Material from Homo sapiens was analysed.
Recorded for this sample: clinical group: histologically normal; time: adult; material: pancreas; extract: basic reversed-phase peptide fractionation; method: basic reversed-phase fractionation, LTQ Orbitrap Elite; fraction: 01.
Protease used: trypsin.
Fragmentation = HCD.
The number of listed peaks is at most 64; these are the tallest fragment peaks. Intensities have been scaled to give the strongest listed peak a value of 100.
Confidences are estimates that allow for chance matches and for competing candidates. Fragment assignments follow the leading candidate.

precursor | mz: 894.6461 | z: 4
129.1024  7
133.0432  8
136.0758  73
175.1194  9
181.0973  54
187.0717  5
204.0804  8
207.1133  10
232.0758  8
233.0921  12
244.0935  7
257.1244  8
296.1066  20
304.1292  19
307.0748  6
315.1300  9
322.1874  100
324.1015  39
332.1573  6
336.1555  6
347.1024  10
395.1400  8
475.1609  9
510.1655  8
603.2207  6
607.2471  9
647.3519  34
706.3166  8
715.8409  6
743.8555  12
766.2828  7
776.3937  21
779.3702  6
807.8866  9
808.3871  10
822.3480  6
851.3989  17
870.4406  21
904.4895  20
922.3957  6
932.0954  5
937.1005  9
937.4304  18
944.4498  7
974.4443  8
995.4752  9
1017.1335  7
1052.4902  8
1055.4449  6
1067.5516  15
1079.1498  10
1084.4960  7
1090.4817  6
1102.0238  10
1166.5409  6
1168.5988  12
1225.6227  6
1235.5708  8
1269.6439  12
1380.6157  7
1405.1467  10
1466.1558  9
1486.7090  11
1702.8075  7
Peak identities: y2 (322.1874) | imm. Y (136.0758) | b2 (324.1015) | y5 (647.3519) | y6 (776.3937) | a2 (296.1066) | y7 (904.4895) | y25+++ isotope (937.4304) | y15++ (851.3989) | y8 (1067.5516) | y10 (1269.6439) | y9 (1168.5988) | y12++ (743.8555) | y12 (1486.7090) | int(C[Carbamidomethyl]AD) (347.1024) | y14++ isotope (808.3871) | y25++ (1405.1467) | y20++ (1102.0238) | y1 (175.1194) | int(ADQ) (315.1300) | int(PENHE) (607.2471) | int(C[Carbamidomethyl]ADQ) (475.1609) | y25+++ (937.1005) | y14++ (807.8866) | b4 (510.1655) | int(C[Carbamidomethyl]A-CO) (204.0804) | int(PENHEV) (706.3166) | int(C[Carbamidomethyl]A) (232.0758) | b3 (395.1400) | y19++ (1052.4902) | imm. C(cam) (133.0432) | int(QQ) (257.1244) | b6 (766.2828) | y29+++ (1084.4960) | int(DQ) (244.0935) | y17++ (944.4498) | y21++ (1166.5409) | y13++ (779.3702) | int(AD) (187.0717)
ID: YC[Carbamidomethyl]ADQQPENHEVDTSVSGAGC[Carbamidomethyl]TTYKEPLDFR at M+1
Reliability: 90%
Modified residues: carbamidomethylation on C2 and carbamidomethylation on C21 | Backbone bonds with an ion: 20 of 30 | Precursor neutral mass: 3574.555 Da (M+1 peak)